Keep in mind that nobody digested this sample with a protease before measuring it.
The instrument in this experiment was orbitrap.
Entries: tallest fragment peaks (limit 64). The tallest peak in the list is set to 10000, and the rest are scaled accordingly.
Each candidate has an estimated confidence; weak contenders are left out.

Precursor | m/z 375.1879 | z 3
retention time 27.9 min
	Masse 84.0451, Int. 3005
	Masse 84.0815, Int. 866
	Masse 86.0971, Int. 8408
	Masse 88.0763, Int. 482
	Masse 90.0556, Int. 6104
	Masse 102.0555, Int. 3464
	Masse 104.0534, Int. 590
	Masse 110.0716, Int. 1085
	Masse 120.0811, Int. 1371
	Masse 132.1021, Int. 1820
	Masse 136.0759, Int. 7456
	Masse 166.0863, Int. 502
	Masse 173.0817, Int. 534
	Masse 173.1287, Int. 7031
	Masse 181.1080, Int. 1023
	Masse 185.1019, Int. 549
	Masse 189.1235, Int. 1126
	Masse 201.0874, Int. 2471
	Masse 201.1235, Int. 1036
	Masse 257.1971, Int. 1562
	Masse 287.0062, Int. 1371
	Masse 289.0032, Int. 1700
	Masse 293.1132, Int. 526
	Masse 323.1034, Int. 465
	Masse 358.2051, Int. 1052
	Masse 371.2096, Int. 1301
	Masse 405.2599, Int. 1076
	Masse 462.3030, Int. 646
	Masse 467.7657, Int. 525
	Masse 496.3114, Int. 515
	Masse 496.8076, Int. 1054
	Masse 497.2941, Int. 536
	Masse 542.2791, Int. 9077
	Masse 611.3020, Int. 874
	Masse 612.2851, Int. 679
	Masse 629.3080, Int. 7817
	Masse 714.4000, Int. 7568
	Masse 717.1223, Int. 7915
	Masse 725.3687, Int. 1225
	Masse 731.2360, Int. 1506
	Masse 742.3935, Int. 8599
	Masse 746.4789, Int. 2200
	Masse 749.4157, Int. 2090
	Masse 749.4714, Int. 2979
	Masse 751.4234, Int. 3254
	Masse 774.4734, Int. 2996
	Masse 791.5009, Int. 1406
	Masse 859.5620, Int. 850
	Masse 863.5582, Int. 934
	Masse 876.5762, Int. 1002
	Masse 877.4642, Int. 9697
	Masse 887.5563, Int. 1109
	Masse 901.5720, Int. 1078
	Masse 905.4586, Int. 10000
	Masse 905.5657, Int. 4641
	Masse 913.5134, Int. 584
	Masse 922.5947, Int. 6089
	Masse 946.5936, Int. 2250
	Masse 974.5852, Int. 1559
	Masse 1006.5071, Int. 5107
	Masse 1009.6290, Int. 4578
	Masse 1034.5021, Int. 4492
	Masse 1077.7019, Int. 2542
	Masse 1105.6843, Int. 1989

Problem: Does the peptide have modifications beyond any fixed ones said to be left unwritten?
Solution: No modifications to list.

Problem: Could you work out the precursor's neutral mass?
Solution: In daltons, 1122.542, from (m/z − 1.00728) × 3.

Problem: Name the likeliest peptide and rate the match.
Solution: RRNDSIYEA [99%]

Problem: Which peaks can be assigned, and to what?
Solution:
m/z 90.06: y1
m/z 542.28: b4
m/z 629.31: b5
m/z 742.39: b6
m/z 905.46: b7
m/z 1034.50: b8
m/z 201.09: y2-18
m/z 611.30: b5-18
m/z 612.29: b5-17
m/z 725.37: b6-17
m/z 714.40: a6
m/z 877.46: a7
m/z 1006.51: a8
m/z 84.05: imm E-18
m/z 86.10: imm L/I
m/z 102.06: imm E
m/z 136.08: imm Y

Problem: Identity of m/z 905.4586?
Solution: The peak at m/z 905.4586 is b7: the first 7 residues (RRNDSIY), charge 1+.

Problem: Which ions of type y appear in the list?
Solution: y1.